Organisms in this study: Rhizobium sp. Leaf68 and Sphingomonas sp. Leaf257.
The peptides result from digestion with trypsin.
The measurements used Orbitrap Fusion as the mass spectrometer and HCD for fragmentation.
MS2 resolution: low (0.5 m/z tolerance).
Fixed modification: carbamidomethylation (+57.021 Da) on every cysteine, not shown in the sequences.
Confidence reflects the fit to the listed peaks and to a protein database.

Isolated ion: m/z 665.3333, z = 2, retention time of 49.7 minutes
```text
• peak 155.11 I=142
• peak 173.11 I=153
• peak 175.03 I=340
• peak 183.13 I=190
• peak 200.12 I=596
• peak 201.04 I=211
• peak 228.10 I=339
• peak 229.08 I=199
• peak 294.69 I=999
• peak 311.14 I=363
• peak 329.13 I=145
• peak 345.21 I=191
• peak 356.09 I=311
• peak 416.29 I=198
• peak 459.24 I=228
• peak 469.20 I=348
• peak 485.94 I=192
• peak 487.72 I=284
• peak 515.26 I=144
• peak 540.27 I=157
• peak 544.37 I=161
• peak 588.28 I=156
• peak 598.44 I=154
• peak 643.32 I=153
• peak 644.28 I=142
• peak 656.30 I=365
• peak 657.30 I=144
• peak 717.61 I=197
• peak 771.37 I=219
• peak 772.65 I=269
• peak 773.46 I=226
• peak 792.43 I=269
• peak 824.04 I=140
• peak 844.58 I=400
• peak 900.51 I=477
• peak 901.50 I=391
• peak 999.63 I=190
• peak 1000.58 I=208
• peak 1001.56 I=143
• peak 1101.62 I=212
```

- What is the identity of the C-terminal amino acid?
  R (arginine).

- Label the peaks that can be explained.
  {"y1": 175.03, "b3": 356.09, "y4": 459.24, "b4": 469.20, "y9 2+": 487.72, "b5": 540.27, "y10 2+": 544.37, "y5": 588.28, "p-H2O 2+": 656.30, "b10": 999.63}

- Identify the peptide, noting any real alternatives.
  (pyro)-QMILASDEAGRR (0.99)

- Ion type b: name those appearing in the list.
  b3, b4, b5 and b10.

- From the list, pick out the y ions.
  y1, y4, y5, y9 and y10.